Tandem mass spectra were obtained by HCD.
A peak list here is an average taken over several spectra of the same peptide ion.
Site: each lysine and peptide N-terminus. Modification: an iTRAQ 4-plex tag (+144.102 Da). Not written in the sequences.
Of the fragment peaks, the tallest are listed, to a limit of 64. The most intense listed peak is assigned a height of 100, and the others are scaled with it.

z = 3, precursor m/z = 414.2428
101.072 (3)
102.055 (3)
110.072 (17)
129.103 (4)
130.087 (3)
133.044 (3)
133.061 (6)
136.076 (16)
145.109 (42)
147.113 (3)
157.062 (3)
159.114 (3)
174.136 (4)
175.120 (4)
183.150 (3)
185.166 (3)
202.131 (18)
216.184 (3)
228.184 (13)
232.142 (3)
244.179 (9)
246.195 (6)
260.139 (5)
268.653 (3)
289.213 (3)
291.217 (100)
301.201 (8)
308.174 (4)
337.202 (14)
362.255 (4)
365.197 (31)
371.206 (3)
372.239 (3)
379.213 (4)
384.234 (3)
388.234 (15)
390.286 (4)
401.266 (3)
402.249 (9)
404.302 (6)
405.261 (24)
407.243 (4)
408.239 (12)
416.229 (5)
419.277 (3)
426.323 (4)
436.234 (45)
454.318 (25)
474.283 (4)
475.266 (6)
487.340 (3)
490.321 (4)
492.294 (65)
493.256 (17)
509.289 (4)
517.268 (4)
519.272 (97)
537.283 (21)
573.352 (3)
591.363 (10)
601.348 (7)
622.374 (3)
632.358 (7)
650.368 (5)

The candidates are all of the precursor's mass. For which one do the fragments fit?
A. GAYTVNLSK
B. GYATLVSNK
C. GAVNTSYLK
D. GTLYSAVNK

It is B, GYATLVSNK. Matched b and y fragment ions: 4 for A, 9 for B, 4 for C and 3 for D.

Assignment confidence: 0.99
Peak identities: imm(Y) (136.076); cleaved tag (145.109); a1 (174.136); b1 (202.131); y1 (291.217); a2 (337.202); b2 (365.197); y2-NH3 (388.234); y2 (405.261); parent-H2O³⁺ (408.239); b3 (436.234); y3-H2O (474.283); y3-NH3 (475.266); y3 (492.294); a4 (509.289); b4-H2O (519.272); b4 (537.283); y4-H2O (573.352); y4 (591.363); a5 (622.374); b5-H2O (632.358); b5 (650.368)